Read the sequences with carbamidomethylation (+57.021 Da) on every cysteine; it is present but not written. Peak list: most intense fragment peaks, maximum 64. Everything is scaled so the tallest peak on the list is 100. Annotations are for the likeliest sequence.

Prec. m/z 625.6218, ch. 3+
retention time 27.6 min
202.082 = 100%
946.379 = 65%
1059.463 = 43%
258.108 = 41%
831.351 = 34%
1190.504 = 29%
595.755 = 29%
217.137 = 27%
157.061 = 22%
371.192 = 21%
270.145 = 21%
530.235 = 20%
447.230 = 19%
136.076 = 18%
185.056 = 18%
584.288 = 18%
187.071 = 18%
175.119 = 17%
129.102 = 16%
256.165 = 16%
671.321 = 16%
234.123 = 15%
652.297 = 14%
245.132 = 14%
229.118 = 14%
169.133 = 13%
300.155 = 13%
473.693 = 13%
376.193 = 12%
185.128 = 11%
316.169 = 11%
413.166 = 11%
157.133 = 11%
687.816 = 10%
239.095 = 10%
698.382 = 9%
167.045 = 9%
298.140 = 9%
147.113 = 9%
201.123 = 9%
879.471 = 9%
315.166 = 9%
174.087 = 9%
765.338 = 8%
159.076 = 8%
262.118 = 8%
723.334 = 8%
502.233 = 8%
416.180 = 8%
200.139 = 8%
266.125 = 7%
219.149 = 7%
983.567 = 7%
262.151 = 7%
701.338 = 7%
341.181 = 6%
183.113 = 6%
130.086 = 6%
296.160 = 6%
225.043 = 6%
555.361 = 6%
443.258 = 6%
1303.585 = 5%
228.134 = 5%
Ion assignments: 175.119 = y1 +R | 262.151 = y2 +S | 376.193 = y3 +N | 447.230 = y4 +A | 584.288 = y5 +H | 671.321 = y6 +S | 831.351 = y7 +C | 416.180 = y7++ | 946.379 = y8 +D | 473.693 = y8++ | 1059.463 = y9 +I | 530.235 = y9++ | 1190.504 = y10 +M | 595.755 = y10++ | 1303.585 = y11 +L | 652.297 = y11++ | 687.816 = y12++ +A | 723.334 = y13++ +A | 202.082 = b2 +SN | 315.166 = b3 +L | 185.056 = b2-NH3 | 298.140 = b3-NH3 | 413.166 = b4-NH3 | 174.087 = a2 | 157.133 = int AL-CO | 159.076 = int DA-CO | 185.128 = int AL | 187.071 = int DA | 200.139 = int NL-CO | 201.123 = int LD-CO | 217.137 = int LM-CO | 228.134 = int NL | 229.118 = int LD | 245.132 = int LM | 256.165 = int AAL | 258.108 = int DAA | 300.155 = int LDA | 316.169 = int ALM | 371.192 = int LDAA
Proposed sequence: SNLDAALMIDCSHANSR
Reliability: 99%
Formula: C74H123N25O28S2 | Calculated monoisotopic mass: 1873.8411 Da | Share of listed intensity explained: 75% | Backbone bonds with an ion: 15 of 16 | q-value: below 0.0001 | Protein match: Phospho-2-dehydro-3-deoxyheptonate aldolase (aroF, B6EGC3) | Protein positions: 257-273 | Species: Aliivibrio salmonicida | Observed mass: 1873.844 Da

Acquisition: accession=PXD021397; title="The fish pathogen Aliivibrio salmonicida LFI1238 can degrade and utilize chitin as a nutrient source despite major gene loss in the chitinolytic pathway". Organism: Aliivibrio salmonicida LFI1238. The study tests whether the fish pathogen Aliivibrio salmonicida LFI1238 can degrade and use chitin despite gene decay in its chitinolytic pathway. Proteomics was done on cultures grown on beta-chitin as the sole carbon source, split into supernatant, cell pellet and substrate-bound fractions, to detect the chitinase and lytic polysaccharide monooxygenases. Recorded for this sample: strain: LFI1238; medium: minimal medium with 1% beta-chitin as sole carbon source; time: mid-exponential phase. Digestion enzyme: trypsin. The measurements used Q Exactive as the mass spectrometer and HCD for fragmentation.